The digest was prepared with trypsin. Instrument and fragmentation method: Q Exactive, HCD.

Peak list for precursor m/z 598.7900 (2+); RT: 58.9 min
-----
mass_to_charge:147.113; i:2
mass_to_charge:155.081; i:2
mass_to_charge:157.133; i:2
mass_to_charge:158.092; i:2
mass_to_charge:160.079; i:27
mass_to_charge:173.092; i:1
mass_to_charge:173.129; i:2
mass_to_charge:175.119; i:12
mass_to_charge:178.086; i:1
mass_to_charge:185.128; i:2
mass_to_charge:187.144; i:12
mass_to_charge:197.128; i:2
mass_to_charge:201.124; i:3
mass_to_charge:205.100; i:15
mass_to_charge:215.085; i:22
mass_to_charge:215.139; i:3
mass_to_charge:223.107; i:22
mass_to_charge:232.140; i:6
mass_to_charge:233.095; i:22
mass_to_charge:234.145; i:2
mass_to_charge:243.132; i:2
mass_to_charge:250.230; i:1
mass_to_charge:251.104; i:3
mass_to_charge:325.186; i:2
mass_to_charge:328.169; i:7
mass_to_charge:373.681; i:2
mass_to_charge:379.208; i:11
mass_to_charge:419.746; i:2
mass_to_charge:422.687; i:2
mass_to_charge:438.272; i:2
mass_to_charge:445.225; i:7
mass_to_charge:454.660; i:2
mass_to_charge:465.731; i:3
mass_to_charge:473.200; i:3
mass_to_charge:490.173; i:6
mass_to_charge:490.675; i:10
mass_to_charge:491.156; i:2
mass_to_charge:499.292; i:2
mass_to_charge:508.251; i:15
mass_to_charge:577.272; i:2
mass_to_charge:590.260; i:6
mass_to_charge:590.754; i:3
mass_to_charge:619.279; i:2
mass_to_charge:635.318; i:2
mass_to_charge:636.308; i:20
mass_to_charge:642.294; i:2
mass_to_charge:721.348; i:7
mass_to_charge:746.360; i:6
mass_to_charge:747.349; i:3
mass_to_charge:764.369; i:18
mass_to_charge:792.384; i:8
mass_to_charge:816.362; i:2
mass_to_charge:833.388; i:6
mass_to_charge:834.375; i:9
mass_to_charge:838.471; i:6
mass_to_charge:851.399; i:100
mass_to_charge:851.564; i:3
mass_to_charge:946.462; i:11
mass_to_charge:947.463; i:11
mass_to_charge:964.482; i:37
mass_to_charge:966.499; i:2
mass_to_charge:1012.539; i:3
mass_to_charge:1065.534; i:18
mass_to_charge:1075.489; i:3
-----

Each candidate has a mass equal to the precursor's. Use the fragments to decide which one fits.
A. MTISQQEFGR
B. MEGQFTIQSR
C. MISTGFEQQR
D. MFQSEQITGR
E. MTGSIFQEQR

A
b and y ions with a match: 10 for A, 2 for B, 3 for C, 3 for D and 4 for E.

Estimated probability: 99%
Peak labels:
* 175.119 = y1
* 232.140 = y2
* 379.208 = y3
* 508.251 = y4
* 636.308 = y5
* 764.369 = y6
* 851.399 = y7
* 964.482 = y8
* 1065.534 = y9
* 233.095 = b2
* 158.092 = y1-NH3
* 619.279 = y5-NH3
* 746.360 = y6-H2O
* 373.681 = y6-H2O++
* 833.388 = y7-H2O
* 834.375 = y7-NH3
* 947.463 = y8-NH3
* 215.085 = b2-H2O
* 328.169 = b3-H2O
* 205.100 = a2
* 173.129 = int(IS-CO)
* 187.144 = int(TI-CO)
* 197.128 = int(TI-H2O)
* 201.124 = int(IS)
* 215.139 = int(TI)
* 473.200 = int(SQQE)